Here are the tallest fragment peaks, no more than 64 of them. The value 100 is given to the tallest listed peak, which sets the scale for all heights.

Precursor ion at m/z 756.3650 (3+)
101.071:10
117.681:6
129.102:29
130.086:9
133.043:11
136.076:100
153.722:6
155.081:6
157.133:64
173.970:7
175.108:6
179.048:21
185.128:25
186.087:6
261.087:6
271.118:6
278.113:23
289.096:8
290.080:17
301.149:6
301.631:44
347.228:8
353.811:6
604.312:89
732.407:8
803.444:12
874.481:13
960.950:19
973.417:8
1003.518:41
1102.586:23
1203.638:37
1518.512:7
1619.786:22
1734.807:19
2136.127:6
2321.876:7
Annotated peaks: immonium Q at 101.07, y1-H2O at 129.10, y1-NH3 at 130.09, immonium C(cam) at 133.04, immonium Y at 136.08, a2 at 157.13, b2 at 185.13, internal NA at 186.09, internal YN at 278.11, internal C[Carbamidomethyl]Q at 289.10, y3 at 347.23, y5 at 604.31, y6 at 732.41, y7 at 803.44, y8 at 874.48, y9 at 1003.52, y10 at 1102.59, y11 at 1203.64, y14 at 1619.79, y15 at 1734.81
Call: ALYNADC[Carbamidomethyl]QQTVEAAKPC[Carbamidomethyl]SLK
ID confidence: firm, 99%
Mass error: +0.4 ppm
Matched intensity: 75%
Order not fixed by the main ion series: A1-L2, Y3-A5, C7-Q9, P16-C17, S18-K20

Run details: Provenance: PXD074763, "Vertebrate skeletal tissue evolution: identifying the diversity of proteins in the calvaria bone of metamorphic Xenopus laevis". In terms of species, the sample is from Xenopus laevis. Sample details: material: calvaria bone (frontoparietal); time: stage NF60 (metamorphic tadpole). Protease: trypsin. Acquisition instrument: Q Exactive HF-X. The software merged each recognised isotope cluster into one peak at charge 1.